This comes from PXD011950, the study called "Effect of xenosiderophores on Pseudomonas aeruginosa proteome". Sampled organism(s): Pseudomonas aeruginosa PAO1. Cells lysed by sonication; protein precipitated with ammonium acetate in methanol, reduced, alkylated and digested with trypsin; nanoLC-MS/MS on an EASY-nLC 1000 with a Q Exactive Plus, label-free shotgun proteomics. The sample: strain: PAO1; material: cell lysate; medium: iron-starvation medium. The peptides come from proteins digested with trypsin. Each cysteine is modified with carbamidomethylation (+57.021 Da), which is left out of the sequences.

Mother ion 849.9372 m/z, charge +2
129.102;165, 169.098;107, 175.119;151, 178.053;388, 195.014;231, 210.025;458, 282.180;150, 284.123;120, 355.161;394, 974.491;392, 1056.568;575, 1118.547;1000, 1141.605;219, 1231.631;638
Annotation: 175.119 (y1 +R) | 974.491 (y9) | 1118.547 (y11 +GS) | 1231.631 (y12 +L) | 284.123 (b3 +DAP) | 355.161 (b4 +A) | 169.098 (AP internal) | 282.180 (PAI internal)
Hits:
1. DAPAILGSPSSEASQLR [fairly confident]
Modified residues: none; Theoretical neutral mass: 1697.8584 Da; Explained intensity: 59%; Cleavages seen: 6 of 16; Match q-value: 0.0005; Source protein: Probable transcriptional regulator (PA2270, Q9I1K3); Location: 112-128; Precursor neutral mass: 1697.860 Da; Residues whose order the peaks leave open: D1-P3, G7-S8, P9-L16